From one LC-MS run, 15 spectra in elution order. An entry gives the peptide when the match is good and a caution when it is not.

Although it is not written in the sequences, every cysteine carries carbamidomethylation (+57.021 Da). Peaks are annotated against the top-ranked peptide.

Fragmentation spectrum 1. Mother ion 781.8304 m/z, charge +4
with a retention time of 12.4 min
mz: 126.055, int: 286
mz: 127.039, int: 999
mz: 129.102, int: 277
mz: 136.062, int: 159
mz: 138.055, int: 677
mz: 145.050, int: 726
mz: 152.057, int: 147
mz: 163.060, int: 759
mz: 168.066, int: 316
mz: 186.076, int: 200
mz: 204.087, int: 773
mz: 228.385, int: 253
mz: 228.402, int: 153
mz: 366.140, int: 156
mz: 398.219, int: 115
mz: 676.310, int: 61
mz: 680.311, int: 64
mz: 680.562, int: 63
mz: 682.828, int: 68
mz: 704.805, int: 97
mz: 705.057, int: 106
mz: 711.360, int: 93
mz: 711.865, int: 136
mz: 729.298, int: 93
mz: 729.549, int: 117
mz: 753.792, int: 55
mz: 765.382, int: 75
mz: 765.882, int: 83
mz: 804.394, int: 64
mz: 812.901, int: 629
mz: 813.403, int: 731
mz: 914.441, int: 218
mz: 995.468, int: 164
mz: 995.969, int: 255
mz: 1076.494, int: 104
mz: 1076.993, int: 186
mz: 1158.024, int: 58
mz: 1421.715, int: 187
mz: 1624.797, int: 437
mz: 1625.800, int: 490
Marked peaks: none made
Sequence: unknown

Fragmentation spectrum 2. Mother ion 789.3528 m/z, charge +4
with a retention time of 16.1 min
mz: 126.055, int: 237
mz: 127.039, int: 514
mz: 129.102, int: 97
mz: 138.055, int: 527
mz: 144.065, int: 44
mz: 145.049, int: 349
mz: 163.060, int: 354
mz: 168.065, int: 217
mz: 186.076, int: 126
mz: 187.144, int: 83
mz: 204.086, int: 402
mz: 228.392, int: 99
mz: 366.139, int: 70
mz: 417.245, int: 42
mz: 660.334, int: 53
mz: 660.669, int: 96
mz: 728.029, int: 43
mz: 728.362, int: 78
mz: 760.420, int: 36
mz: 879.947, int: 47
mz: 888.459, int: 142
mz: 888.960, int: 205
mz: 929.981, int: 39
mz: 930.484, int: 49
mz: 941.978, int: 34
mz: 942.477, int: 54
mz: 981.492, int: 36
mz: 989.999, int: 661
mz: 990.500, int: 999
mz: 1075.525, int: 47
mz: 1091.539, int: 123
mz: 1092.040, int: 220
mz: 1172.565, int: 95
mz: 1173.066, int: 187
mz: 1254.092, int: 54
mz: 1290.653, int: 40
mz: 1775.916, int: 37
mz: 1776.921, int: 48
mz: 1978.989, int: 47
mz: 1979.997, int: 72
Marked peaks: y4 = 417.245, y7 +TIE = 760.420, y10 +AED = 1075.525, y12 +SK = 1290.653, y1-H2O = 129.102, HexNAc fragment = 138.055, HexNAc fragment = 144.065, HexNAc-2H2O = 168.065, HexNAc-H2O = 186.076, HexNAc = 204.086, HexHexNAc = 366.139, Y1+++ = 660.334, Y2+++ = 728.029, Y0++ = 888.459, Y1++ = 989.999, Y2++ = 1091.539, Y3++ = 1172.565, Y0 = 1775.916, Y1 = 1978.989, Y1+++ iso1 = 660.669, Y2+++ iso1 = 728.362, Y0++ iso1 = 888.960, Y1++ iso1 = 990.500, Y2++ iso1 = 1092.040, Y3++ iso1 = 1173.066, Y0 iso1 = 1776.921, Y1 iso1 = 1979.997
Sequence: SKGN(+1378.48)VSKAEDTIEAAQK
Certainty: 90%
Monoisotopic mass: 3153.3818 Da | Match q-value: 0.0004

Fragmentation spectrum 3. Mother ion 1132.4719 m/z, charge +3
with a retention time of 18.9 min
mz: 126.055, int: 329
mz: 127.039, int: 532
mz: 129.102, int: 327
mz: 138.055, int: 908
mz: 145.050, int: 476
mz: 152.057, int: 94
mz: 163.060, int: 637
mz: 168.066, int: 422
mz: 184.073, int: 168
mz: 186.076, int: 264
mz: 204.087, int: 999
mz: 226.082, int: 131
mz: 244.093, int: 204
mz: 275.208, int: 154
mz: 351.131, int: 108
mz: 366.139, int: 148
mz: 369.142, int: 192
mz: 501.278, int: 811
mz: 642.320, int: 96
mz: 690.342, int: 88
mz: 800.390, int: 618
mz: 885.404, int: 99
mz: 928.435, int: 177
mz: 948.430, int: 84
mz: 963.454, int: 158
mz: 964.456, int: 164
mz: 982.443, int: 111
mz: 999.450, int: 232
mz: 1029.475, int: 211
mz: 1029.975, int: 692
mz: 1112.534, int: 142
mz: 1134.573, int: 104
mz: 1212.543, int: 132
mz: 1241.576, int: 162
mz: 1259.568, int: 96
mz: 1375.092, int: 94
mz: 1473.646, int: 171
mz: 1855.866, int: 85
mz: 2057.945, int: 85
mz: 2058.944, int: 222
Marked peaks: none made
Sequence: no reliable match

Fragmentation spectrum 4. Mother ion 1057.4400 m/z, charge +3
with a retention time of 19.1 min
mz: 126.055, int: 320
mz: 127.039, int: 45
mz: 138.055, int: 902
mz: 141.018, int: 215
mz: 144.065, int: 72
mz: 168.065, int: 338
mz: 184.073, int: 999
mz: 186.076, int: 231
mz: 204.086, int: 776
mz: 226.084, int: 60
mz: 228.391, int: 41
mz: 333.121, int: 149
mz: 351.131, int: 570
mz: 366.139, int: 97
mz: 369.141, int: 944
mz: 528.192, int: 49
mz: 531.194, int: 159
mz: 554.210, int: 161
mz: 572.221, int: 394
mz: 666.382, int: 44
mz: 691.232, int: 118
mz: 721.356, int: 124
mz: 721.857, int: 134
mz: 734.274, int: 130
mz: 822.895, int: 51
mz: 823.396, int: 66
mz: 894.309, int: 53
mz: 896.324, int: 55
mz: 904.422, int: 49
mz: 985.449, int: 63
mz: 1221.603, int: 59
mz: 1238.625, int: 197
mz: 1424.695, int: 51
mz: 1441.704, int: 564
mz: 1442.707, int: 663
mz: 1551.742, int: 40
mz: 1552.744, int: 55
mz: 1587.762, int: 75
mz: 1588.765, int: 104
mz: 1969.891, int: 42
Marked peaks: none made
Sequence: unidentified

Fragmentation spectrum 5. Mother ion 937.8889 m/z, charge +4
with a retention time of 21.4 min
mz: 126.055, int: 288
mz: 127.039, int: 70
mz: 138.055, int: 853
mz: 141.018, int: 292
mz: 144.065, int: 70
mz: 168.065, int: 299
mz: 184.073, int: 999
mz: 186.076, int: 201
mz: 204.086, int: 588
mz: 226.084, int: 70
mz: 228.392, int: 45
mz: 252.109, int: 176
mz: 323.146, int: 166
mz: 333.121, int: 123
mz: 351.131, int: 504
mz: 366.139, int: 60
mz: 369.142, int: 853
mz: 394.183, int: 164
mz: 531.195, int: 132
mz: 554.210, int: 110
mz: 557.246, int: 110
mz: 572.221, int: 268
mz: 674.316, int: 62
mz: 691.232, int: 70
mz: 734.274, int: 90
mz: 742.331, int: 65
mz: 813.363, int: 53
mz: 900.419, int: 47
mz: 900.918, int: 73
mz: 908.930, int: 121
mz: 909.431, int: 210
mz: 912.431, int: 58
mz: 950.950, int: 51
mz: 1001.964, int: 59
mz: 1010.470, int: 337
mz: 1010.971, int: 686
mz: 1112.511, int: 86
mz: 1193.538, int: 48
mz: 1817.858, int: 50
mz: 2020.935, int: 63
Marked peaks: b3 +GGH = 252.109, b4 +A = 323.146, b5 +A = 394.183, b6 +Y = 557.246, b8 +GQ = 742.331, b9 +A = 813.363, b10 +V = 912.431, HexNAc fragment = 138.055, HexNAc fragment = 144.065, HexNAc-2H2O = 168.065, HexNAc-H2O = 186.076, HexNAc = 204.086, HexHexNAc = 366.139, Y0++ = 908.930, Y1++ = 1010.470, Y0++ iso1 = 909.431, Y1++ iso1 = 1010.971
Sequence: GGHAAYGQAVNYHMVNK, glycosylated (about 1931 Da of glycan, composition uncertain), taking the precursor as the M+1 isotope peak
Certainty: 90%

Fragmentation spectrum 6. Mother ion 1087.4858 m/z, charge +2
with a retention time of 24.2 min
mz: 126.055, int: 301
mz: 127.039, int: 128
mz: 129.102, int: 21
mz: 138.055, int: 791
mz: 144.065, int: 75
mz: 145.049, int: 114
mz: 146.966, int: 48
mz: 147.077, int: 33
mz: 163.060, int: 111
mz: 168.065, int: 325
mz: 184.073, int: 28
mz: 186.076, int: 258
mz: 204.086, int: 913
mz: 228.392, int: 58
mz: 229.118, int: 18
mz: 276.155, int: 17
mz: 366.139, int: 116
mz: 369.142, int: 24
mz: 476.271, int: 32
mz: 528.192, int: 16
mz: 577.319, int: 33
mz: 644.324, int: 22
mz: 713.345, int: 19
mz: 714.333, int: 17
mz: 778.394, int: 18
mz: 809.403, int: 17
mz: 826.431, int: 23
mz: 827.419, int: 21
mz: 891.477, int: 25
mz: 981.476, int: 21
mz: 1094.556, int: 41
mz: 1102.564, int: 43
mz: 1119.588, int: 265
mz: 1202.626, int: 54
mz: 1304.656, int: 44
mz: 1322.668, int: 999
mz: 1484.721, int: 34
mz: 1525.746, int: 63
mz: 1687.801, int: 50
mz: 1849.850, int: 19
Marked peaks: y2 +EK = 276.155, y4 +SI = 476.271, y5 +T = 577.319, y7 +SN = 778.394, y8 +I = 891.477, b2 +LD = 229.118, b6 = 644.324, y1-H2O = 129.102, b7-H2O = 713.345, b7-NH3 = 714.333, b8-H2O = 826.431, b8-NH3 = 827.419, HexNAc fragment = 138.055, HexNAc fragment = 144.065, HexNAc-2H2O = 168.065, HexNAc-H2O = 186.076, HexNAc = 204.086, HexHexNAc = 366.139, Hex2HexNAc = 528.192, Y0 = 1119.588, Y1 = 1322.668, Y2 = 1525.746, Y3 = 1687.801, Y4 = 1849.850
Sequence: LDISN(+1054.37)TSIEK
Certainty: 90%
Monoisotopic mass: 2172.9520 Da | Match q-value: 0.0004

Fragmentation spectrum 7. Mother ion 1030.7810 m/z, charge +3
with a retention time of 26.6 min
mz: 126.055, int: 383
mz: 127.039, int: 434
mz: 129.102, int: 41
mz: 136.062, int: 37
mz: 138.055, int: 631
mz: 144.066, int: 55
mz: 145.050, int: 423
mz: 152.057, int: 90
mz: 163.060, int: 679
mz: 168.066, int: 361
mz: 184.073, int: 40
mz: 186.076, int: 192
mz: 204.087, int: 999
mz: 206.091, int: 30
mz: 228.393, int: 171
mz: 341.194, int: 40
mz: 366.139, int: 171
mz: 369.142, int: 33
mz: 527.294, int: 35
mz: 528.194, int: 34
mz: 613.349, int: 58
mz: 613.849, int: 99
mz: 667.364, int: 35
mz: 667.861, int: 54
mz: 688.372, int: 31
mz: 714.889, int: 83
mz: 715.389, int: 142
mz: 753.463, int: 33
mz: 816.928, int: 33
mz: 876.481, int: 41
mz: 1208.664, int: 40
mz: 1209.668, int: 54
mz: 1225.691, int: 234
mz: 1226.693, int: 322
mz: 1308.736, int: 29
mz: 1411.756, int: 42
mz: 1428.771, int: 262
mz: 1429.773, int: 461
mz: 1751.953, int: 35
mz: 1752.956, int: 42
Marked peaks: y3 +HGK = 341.194, y5 +SV = 527.294, y7 +LL = 753.463, y1-H2O = 129.102, b2-H2O = 184.073, HexNAc fragment = 138.055, HexNAc fragment = 144.066, HexNAc-2H2O = 168.066, HexNAc-H2O = 186.076, HexNAc = 204.087, HexHexNAc = 366.139, Hex2HexNAc = 528.194, Y0++ = 613.349, Y1++ = 714.889, Y0 = 1225.691, Y1 = 1428.771, Y1++ iso1 = 715.389, Y0 iso1 = 1226.693
Sequence: N(+1864.63)STGLLLSVHGK
Certainty: 90%
Monoisotopic mass: 3089.3168 Da | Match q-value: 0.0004

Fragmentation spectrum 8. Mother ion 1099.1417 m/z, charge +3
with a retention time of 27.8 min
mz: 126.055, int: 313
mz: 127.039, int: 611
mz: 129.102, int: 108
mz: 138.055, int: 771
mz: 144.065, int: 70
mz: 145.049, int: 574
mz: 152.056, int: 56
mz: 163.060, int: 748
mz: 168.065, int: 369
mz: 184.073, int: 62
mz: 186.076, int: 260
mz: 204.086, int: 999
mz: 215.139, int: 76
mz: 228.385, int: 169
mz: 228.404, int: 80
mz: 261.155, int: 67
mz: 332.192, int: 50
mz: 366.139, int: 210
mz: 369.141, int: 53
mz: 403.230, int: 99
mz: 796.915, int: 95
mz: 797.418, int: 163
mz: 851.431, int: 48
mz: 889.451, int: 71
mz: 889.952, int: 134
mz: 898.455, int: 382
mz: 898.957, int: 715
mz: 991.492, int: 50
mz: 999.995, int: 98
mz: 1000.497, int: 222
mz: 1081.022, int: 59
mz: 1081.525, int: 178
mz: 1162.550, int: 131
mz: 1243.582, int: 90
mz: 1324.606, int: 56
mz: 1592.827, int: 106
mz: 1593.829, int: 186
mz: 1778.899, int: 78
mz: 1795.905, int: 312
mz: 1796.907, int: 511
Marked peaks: y2 +NK = 261.155, y3 +A = 332.192, y4 +A = 403.230, b8 = 889.451, y1-H2O = 129.102, a2 = 215.139, HexNAc fragment = 138.055, HexNAc fragment = 144.065, HexNAc-2H2O = 168.065, HexNAc-H2O = 186.076, HexNAc = 204.086, HexHexNAc = 366.139, Y0++ = 796.915, Y1++ = 898.455, Y2++ = 999.995, Y3++ = 1081.022, Y0 = 1592.827, Y1 = 1795.905, Y0++ iso1 = 797.418, Y1++ iso1 = 898.957, Y2++ iso1 = 1000.497, Y0 iso1 = 1593.829, Y1 iso1 = 1796.907
Sequence: EIADKAFN(+1702.58)TSIAANK
Certainty: 90%
Monoisotopic mass: 3294.4019 Da | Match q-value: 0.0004

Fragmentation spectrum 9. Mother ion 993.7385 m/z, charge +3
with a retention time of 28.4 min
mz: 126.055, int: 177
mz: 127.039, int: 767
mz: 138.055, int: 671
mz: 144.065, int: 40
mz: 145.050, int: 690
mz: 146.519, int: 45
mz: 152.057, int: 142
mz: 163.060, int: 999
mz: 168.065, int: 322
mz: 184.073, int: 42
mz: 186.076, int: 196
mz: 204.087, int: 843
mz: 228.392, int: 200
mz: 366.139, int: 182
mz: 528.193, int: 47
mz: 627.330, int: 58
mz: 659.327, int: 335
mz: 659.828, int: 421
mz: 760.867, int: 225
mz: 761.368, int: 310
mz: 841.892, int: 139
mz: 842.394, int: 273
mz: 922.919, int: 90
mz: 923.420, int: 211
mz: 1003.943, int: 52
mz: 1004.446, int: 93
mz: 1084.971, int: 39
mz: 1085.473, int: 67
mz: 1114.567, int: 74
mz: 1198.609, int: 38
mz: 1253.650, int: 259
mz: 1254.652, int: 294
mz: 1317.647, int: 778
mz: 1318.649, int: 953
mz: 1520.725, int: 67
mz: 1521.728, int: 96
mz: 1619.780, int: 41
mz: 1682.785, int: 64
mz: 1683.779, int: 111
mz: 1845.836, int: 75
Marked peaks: none made
Sequence: no reliable match

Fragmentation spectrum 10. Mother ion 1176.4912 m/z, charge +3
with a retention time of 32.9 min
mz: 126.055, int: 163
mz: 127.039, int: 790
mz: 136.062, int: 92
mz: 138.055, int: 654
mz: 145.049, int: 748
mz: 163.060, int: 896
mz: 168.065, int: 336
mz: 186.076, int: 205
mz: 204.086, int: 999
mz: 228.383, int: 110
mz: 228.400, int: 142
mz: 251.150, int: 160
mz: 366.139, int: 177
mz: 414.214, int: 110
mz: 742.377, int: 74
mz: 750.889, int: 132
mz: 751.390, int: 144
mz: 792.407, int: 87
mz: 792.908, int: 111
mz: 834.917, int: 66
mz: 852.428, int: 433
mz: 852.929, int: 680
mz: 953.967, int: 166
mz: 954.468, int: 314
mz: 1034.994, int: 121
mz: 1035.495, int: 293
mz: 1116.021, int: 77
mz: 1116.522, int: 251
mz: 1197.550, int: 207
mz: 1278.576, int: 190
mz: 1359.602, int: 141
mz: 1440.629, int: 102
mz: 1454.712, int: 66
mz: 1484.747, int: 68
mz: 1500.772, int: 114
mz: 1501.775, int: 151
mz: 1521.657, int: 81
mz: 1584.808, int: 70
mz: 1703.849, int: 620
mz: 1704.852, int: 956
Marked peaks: none made
Sequence: no peptide assigned

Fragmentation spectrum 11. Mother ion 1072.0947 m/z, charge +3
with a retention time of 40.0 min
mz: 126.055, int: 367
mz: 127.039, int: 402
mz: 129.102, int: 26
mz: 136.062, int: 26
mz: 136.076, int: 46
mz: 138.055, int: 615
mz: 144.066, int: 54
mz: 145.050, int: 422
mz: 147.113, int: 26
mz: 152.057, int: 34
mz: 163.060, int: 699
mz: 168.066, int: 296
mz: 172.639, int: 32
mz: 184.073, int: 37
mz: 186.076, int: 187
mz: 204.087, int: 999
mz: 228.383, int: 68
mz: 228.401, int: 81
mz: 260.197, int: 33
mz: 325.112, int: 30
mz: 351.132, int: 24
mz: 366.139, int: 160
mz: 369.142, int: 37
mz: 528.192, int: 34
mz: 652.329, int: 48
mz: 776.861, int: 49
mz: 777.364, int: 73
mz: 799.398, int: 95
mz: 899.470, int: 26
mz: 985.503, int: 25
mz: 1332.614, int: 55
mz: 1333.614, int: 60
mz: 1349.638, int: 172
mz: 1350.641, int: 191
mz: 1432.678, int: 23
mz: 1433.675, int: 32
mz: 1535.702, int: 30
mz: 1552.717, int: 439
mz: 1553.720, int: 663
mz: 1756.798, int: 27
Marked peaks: y1 +K = 147.113, y2 +I = 260.197, y5 +NYD = 652.329, y6 +F = 799.398, y8 +SV = 985.503, y1-H2O = 129.102, HexNAc fragment = 138.055, HexNAc fragment = 144.066, HexNAc-2H2O = 168.066, HexNAc-H2O = 186.076, HexNAc = 204.087, HexHexNAc = 366.139, Hex2HexNAc = 528.192, Y1++ = 776.861, Y0 = 1349.638, Y1 = 1552.717, imm. Y = 136.076, Y1++ iso1 = 777.364, Y0 iso1 = 1350.641, Y1 iso1 = 1553.720
Sequence: YN(+1864.63)SSVFNYDIK
Certainty: 90%
Monoisotopic mass: 3213.2641 Da | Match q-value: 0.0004 | From protein: Transmembrane protein 231 (LOC118273089, A0A2H1V3D2)

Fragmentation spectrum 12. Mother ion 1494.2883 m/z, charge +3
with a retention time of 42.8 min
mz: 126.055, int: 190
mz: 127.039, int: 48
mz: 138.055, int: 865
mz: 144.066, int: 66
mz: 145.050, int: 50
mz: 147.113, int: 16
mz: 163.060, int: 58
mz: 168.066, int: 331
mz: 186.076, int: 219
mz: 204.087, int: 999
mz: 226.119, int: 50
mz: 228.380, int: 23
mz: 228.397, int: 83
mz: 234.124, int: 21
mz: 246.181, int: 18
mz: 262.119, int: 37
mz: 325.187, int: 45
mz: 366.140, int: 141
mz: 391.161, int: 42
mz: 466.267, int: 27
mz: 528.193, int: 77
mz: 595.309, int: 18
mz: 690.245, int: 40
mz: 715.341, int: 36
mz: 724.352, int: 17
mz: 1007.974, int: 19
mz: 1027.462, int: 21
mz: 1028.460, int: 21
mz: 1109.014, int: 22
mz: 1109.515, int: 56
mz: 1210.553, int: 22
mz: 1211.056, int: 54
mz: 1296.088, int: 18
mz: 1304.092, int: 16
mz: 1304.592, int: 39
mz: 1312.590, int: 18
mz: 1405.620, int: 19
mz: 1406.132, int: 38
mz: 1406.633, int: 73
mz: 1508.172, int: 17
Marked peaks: none made
Sequence: no peptide assigned

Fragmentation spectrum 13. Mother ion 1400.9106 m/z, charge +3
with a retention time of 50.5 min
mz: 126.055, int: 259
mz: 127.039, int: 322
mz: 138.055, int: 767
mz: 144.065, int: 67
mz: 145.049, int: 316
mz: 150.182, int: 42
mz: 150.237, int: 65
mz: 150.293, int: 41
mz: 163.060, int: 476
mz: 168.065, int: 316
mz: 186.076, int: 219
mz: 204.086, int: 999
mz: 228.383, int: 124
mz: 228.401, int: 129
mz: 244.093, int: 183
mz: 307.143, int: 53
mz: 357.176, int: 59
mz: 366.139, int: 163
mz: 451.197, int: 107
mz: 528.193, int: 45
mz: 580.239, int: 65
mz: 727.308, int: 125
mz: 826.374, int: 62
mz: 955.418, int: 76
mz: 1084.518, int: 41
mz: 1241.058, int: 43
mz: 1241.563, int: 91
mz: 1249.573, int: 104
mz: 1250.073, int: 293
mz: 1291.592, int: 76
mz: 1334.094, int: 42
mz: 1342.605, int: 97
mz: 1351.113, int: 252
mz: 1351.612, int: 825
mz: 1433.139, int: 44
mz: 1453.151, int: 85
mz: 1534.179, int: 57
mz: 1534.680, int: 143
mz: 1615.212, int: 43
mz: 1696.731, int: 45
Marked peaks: y2 +CK = 307.143, y4 +GS = 451.197, y5 +E = 580.239, y6 +F = 727.308, y7 +V = 826.374, y8 +E = 955.418, b2 +DQ = 244.093, b3 +L = 357.176, HexNAc fragment = 138.055, HexNAc fragment = 144.065, HexNAc-2H2O = 168.065, HexNAc-H2O = 186.076, HexNAc = 204.086, HexHexNAc = 366.139, Hex2HexNAc = 528.193, Y0++ = 1249.573, Y1++ = 1351.113, Y0++ iso1 = 1250.073
Sequence: DQLQSN(+1702.58)ETQEELKEVFEGSCK
Certainty: 90%
Monoisotopic mass: 4199.7092 Da | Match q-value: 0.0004

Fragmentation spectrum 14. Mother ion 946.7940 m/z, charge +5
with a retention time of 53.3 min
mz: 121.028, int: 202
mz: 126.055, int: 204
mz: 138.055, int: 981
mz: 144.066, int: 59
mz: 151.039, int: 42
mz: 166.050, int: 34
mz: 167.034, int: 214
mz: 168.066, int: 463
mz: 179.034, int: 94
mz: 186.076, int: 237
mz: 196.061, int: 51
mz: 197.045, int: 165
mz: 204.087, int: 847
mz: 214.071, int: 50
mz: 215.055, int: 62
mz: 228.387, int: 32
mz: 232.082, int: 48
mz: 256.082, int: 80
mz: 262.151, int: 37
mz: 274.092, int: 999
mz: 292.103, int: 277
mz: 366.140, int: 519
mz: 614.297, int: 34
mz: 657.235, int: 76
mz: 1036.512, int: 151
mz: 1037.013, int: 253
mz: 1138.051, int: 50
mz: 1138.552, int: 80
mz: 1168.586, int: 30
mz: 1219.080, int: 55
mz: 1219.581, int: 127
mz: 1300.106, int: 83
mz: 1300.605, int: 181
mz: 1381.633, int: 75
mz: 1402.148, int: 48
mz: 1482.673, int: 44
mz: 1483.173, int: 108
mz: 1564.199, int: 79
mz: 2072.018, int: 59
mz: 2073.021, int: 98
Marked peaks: y2 +SR = 262.151, b5 = 614.297, b10 = 1168.586, HexNAc fragment = 138.055, HexNAc fragment = 144.066, HexNAc-2H2O = 168.066, HexNAc-H2O = 186.076, HexNAc = 204.087, NeuAc-H2O = 274.092, NeuAc = 292.103, HexHexNAc = 366.140, HexHexNAcNeuAc = 657.235, Y1++ = 1036.512, Y2++ = 1138.051, Y3++ = 1219.080, Y4++ = 1300.106, Y1 = 2072.018, Y1++ iso1 = 1037.013, Y2++ iso1 = 1138.552, Y3++ iso1 = 1219.581, Y4++ iso1 = 1300.605, Y1 iso1 = 2073.021
Sequence: KLCPDCPLLAPLN(+2861.00)DSR
Certainty: 90%
Monoisotopic mass: 4728.9285 Da | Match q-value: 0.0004 | From protein: Alpha-2-HS-glycoprotein (AHSG, P12763)

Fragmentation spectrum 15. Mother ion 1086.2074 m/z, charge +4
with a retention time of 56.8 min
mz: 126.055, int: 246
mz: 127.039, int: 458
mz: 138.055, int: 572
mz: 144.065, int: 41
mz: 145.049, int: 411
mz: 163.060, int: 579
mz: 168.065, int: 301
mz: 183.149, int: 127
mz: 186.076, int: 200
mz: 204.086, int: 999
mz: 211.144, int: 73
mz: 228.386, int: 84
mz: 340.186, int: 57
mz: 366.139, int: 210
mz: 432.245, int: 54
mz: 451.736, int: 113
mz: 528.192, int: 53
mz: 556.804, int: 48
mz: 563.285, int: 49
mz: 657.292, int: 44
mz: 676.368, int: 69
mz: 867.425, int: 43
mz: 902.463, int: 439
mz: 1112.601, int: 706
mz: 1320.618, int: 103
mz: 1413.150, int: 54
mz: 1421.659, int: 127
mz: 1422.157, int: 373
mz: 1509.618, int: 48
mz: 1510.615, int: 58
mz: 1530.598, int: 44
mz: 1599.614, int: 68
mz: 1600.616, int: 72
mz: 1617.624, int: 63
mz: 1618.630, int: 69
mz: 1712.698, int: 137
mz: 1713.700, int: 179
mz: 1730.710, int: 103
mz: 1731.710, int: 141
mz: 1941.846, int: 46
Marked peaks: none made
Sequence: no peptide assigned

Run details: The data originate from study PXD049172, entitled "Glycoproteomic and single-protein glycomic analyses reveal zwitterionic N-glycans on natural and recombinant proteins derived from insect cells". The study covers Spodoptera frugiperda and Trichoplusia ni. Qualitative glycoproteomic survey of the native N-glycoproteome of insect cell lines used for recombinant protein production, looking for non-human glycan features such as phosphorylcholine and glucuronic acid. Whole-cell tryptic digests were enriched for glycopeptides by ion-pairing HILIC, and individual fractions were analysed by LC-MS/MS. These runs are fractions of a single pooled Sf9 sample. Conditions of this sample: strain: Sf9; material: whole cell lysate; medium: IPL-41 medium without additives; time: 4 days; extract: tryptic glycopeptides, IP-HILIC enriched; fraction: IP-HILIC fraction 37. Enzyme used for proteolysis: trypsin. Instrument of acquisition: Orbitrap Exploris 480.